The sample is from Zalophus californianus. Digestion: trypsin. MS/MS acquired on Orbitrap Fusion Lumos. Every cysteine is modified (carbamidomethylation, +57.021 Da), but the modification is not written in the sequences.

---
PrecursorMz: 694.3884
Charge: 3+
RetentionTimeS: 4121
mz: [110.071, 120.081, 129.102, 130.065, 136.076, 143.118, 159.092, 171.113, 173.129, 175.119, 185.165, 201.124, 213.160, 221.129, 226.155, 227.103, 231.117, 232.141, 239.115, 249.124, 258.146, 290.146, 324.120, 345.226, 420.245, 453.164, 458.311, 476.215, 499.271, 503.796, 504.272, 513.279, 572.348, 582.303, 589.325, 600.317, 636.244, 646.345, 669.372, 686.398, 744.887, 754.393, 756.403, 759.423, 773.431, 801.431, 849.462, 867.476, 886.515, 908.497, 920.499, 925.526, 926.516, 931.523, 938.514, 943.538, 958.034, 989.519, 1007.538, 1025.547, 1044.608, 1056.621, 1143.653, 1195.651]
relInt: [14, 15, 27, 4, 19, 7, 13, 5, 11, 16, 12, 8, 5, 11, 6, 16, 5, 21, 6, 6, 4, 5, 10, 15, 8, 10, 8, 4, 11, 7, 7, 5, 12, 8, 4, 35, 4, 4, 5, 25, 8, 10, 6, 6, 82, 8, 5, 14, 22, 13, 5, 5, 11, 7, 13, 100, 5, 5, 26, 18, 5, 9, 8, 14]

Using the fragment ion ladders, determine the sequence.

Precursor record: m/z 694.3884 | charge 3+ | neutral mass 2080.143 Da.

y ladder as read from the C-terminus, with water plus a proton (19.018) as the base:
y1 175.119: +156.101 = R
y2 232.141: +57.022 = G
y3 345.226: +113.085 = L/I
y4 458.311: +113.085 = L/I
y6 686.398: +228.087 = perhaps M + P, or N + N (order unknown)
y7 773.431: +87.033 = S
y8 886.515: +113.084 = L/I
y9 943.538: +57.023 = G
y10 1056.621: +113.083 = L/I
y11 1143.653: +87.032 = S
Last y ion to MH+: 937.50 = an unassigned stretch

b series (read from the N-terminus; start 1.007, a proton):
b2 249.124: +248.117 = perhaps F + T (order unknown)
b4 499.271: +250.147 = perhaps H + L/I (order unknown)
b5 600.317: +101.046 = T
b7 754.393: +154.076 = perhaps G + P (order unknown)
b8 867.476: +113.083 = L/I
b9 938.514: +71.038 = A
b10 1025.547: +87.033 = S
b12 1195.651: +170.104 = perhaps A + V, or G + L/I (order unknown)

Partial sequence: [248.117][250.147]T[154.076]LASLGLS[228.087]LLGR. L is written for L/I.

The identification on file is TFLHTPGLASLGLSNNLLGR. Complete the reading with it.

248.117: TF, 248.116 by calculation
250.147: LH, 250.143 by calculation
154.076: PG, 154.074 by calculation
228.087: NN, 228.086 by calculation
Calculated mass 2080.143 Da; observed 2080.143 Da.

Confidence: confident, 99%
Fragment ions: [(175.119, "y1"), (232.141, "y2"), (345.226, "y3"), (458.311, "y4"), (686.398, "y6"), (773.431, "y7"), (886.515, "y8"), (943.538, "y9"), (1056.621, "y10"), (1143.653, "y11"), (249.124, "b2"), (499.271, "b4"), (600.317, "b5"), (754.393, "b7"), (867.476, "b8"), (938.514, "b9"), (1025.547, "b10"), (513.279, "b10++"), (1195.651, "b12"), (669.372, "y6-NH3"), (756.403, "y7-NH3"), (926.516, "y9-NH3"), (231.117, "b2-H2O"), (582.303, "b5-H2O"), (849.462, "b8-H2O"), (920.499, "b9-H2O"), (1007.538, "b10-H2O"), (504.272, "b10-H2O++"), (589.325, "b12-H2O++"), (221.129, "a2"), (143.118, "int. GL-CO"), (171.113, "int. GL"), (173.129, "int. SL-CO"), (201.124, "int. SL"), (239.115, "int. HT"), (258.146, "int. SLG"), (110.071, "H immonium"), (120.081, "F immonium")]